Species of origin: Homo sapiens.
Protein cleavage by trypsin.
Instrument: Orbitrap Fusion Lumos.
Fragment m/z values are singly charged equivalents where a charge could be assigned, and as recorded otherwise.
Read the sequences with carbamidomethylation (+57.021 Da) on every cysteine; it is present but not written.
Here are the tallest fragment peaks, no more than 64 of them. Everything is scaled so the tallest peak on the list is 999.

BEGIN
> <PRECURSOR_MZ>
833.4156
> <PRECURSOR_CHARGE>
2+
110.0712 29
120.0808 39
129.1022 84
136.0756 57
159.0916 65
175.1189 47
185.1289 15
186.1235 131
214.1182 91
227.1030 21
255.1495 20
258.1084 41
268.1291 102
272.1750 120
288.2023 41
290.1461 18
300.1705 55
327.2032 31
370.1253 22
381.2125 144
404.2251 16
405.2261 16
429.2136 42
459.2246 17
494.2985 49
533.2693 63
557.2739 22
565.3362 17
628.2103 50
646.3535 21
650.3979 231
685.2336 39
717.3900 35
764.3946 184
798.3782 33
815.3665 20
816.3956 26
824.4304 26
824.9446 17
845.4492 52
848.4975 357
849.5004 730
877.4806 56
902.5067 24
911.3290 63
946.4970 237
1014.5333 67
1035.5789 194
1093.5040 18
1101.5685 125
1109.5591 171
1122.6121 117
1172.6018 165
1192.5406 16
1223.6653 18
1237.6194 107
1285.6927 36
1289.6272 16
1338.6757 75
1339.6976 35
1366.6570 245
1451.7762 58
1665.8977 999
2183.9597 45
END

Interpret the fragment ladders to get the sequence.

The precursor has m/z 833.4156 and charge 2+, which gives a neutral mass of 1664.817 Da.

Reading from the C-terminal end, the y series starts at water plus a proton (19.018):
y1 175.1189: +156.1011 = R
y? 404.2251: +229.1062 = a gap consistent with Q + T
y? 533.2693: +129.0442 = E
y? 646.3535: +113.0842 = L/I
y? 717.3900: +71.0365 = A
y? 845.4492: +128.0592 = Q
y? 946.4970: +101.0478 = T
y? 1109.5591: +163.0621 = Y
y? 1237.6194: +128.0603 = Q
y? 1366.6570: +129.0376 = E
Subtract the last y ion from the whole peptide (MH+): 299.17 = a gap consistent with L/I + W

b series | from N-terminus | start H+ (1.007):
b2 300.1705: +299.1632 = a gap consistent with L/I + W
b3 429.2136: +129.0431 = E
b4 557.2739: +128.0603 = Q

Partial sequence: [gap 299.1632]EQYTQALE[gap 229.1062]R. Each L may be isoleucine.

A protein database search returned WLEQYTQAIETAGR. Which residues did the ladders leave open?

Gap 299.1632 -> WL (299.163)
Gap 229.1062 -> TAG (229.106)
Total: 1664.816 Da calculated, 1664.817 Da from the precursor.

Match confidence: 0.99
Marked peaks: 175.1189 (y1 +R), 404.2251 (y4 +TAG), 533.2693 (y5 +E), 646.3535 (y6 +I), 717.3900 (y7 +A), 845.4492 (y8 +Q), 946.4970 (y9 +T), 1109.5591 (y10 +Y), 1237.6194 (y11 +Q), 1366.6570 (y12 +E), 300.1705 (b2 +WL), 429.2136 (b3 +E), 557.2739 (b4 +Q), 272.1750 (a2), 136.0756 (Imm-Y), 159.0916 (Imm-W)